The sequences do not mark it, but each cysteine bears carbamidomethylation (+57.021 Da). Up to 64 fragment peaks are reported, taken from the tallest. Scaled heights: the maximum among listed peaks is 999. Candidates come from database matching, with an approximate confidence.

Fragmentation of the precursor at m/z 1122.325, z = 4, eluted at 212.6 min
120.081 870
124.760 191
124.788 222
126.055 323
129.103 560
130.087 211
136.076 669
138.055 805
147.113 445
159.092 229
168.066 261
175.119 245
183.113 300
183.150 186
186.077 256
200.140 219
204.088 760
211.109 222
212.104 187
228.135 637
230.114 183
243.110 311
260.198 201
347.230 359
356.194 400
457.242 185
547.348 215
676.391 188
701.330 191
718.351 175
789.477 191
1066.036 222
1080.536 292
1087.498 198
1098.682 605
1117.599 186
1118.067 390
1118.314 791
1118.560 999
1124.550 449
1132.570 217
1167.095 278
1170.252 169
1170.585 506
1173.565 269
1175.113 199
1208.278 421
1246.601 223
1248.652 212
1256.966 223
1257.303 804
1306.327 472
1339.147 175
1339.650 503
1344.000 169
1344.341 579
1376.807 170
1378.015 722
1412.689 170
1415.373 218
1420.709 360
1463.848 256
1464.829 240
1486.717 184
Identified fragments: 147.113 is y1 | 260.198 is y2 | 347.230 is y3 | 547.348 is y5 | 676.391 is y6 | 789.477 is y7 | 1098.682 is y10 | 1246.601 is y22²⁺ | 1339.147 is y24²⁺ | 1412.689 is y25²⁺ | 1170.252 is y31³⁺ | 1256.966 is y33³⁺ | 1344.000 is y35³⁺ | 228.135 is b2 | 356.194 is b3 | 457.242 is b4 | 718.351 is b6 | 1248.652 is b10 | 129.103 is y1-H2O | 130.087 is y1-NH3 | 211.109 is b2-NH3 | 701.330 is b6-NH3 | 200.140 is a2 | 1118.067 is precursor-NH3⁴⁺ | 243.110 is internal GAN | 120.081 is immonium F | 1118.314 is precursor-NH3⁴⁺ M+1 | 1118.560 is precursor-NH3⁴⁺ M+2 | 1170.585 is y31³⁺ M+1 | 1257.303 is y33³⁺ M+1 | 1339.650 is y24²⁺ M+1 | 1344.341 is y35³⁺ M+1
Top candidate: LNQTNFFINRPGIFFGQCSEICGANHSFMPIVIESISIK, high, 90%
PTMs: only the fixed ones; Theoretical neutral mass: 4485.2072 Da; Backbone bonds with an ion: 16 of 38; Precursor neutral mass: 4485.271 Da; Order taken from the database: L1-N2, N5-F6, F7-I8, N9-R10, P11-F14, G16-Q17, C18-M29, P30-V32, S35-I36

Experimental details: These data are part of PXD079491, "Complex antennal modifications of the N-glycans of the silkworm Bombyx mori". The sample is from Bombyx mori. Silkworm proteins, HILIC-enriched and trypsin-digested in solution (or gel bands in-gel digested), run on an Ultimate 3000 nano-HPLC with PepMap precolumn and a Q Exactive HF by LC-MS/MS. Sample conditions: extract: HILIC glycopeptide enrichment, trypsin in-solution digest. The digestion used trypsin. Instrument: Q Exactive HF, HCD.